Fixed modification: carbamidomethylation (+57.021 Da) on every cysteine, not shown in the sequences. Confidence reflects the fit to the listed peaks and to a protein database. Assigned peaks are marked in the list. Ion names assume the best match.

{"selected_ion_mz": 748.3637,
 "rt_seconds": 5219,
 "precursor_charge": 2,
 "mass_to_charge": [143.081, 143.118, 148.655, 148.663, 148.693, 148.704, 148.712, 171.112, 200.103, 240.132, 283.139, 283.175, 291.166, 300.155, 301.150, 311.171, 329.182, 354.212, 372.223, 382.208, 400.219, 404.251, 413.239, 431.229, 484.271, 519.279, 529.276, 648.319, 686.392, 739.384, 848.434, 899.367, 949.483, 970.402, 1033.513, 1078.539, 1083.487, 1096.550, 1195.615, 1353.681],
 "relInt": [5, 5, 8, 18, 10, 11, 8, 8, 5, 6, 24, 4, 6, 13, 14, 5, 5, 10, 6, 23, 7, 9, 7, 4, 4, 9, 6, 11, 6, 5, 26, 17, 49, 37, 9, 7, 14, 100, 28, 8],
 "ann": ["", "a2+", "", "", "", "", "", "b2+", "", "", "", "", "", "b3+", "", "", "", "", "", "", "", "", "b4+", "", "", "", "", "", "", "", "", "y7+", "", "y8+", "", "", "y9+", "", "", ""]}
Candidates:
* GLELIASENFCSR | 90%
Calculated monoisotopic mass: 1494.7137 Da; Precursor mass error: -0.6 ppm; Explained intensity: 18%; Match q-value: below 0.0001; Organism: Homo sapiens; Observed mass: 1494.713 Da; Residues the ladder does not order: G1-L2, S7-R13

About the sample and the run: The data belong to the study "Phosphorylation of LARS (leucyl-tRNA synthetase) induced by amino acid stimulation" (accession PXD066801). The sample was prepared from Homo sapiens. Conditions of this sample: strain: HEK293T; material: cells; genotype: overexpression of FLAG-tagged LARS; extract: anti-FLAG affinity purification, in-gel digest of LARS band. Protease: trypsin. Instrument = Orbitrap Eclipse.